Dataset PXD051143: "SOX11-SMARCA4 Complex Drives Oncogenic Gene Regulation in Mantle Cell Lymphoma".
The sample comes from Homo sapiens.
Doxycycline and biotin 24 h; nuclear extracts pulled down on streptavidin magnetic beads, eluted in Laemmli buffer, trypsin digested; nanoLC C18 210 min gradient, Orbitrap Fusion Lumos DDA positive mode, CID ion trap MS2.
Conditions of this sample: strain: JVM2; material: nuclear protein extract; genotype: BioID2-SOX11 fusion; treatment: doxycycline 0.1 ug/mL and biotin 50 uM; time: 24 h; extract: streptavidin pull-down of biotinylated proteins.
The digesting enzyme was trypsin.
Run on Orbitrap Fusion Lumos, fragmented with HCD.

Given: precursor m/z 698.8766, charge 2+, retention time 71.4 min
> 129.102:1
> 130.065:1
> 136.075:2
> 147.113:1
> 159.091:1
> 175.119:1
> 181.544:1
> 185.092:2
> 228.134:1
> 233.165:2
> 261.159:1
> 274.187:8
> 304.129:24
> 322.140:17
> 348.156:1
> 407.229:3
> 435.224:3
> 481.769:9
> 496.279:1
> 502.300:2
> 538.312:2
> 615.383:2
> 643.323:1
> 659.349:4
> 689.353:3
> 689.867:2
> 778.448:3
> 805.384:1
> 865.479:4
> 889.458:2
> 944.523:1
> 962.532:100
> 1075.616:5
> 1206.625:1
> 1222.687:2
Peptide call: SSFLPSYIIDVR
Assignment confidence: 99%
Lower-ranked matches: none
Mods: none
Formula: C65H101N15O19
Monoisotopic mass: 1395.7398 Da
Share of listed intensity explained: 92%
Backbone bonds with an ion: 9 of 11
Protein's organism: Homo sapiens
Precursor neutral mass: 1395.739 Da
Order not shown by the fragments: I9-D10
Peak assignments: 962.532 y8, 304.129 b3-H2O, 322.140 b3, 481.769 y8++, 274.187 y2, 1075.616 y9, 865.479 y7, 778.448 y6, 407.229 a4, 435.224 b4, 689.353 internal PSYIID, 538.312 y9++, 615.383 y5, 233.165 internal FL-CO, 1222.687 y10, 689.867 precursor-H2O++, 185.092 internal PS, 136.075 imm Y, 502.300 y4, 348.156 internal PSY, 944.523 y8-H2O, 175.119 y1, 261.159 internal FL